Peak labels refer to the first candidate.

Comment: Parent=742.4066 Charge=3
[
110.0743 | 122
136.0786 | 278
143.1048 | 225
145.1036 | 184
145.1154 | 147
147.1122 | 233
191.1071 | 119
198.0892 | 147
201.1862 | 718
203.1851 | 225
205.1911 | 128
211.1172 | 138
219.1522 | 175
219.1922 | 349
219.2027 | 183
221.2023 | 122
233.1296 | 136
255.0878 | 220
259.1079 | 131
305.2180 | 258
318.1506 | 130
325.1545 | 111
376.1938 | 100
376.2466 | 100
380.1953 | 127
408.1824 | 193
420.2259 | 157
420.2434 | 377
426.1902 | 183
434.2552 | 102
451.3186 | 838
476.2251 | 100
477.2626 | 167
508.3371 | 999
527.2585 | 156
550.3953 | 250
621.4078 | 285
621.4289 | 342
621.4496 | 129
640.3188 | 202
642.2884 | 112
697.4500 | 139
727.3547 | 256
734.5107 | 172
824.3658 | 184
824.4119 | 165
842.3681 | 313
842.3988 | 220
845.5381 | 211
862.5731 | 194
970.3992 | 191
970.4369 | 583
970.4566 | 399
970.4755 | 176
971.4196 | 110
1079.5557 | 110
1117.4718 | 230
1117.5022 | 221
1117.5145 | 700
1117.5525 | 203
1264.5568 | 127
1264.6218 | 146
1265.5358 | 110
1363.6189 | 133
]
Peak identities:
* 136.08 = imm. Y
* 420.24 = b1
* 451.32 = y1
* 477.26 = b2
* 508.34 = y2
* 621.43 = y3
* 640.32 = b3
* 727.35 = b4
* 734.51 = y4
* 824.37 = b5-H2O
* 842.37 = b5
* 845.54 = y5-NH3
* 862.57 = y5
* 970.44 = b6
* 1117.51 = b7
* 1264.56 = b8
ID: (itraq8)-N(deam)GYSDQFFVQLLGK(itraq8)
Certainty: firm, 99%
Elemental formula: C89[13C]14H157N23[15N]2O29 | Monoisotopic mass: 2224.1989 Da | Error: -0.4 ppm | Explained intensity: 40% | Cleavages seen: 13 of 13 | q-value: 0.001

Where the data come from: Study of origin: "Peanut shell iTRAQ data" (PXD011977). Sample source (organism): Arachis hypogaea. Experimental condition: run type: fraction series; material: shell; extract: high-pH reversed-phase peptide fraction; itraq channels: mixed treatment conditions. The enzyme used for digestion was trypsin. Acquired on TripleTOF 5600.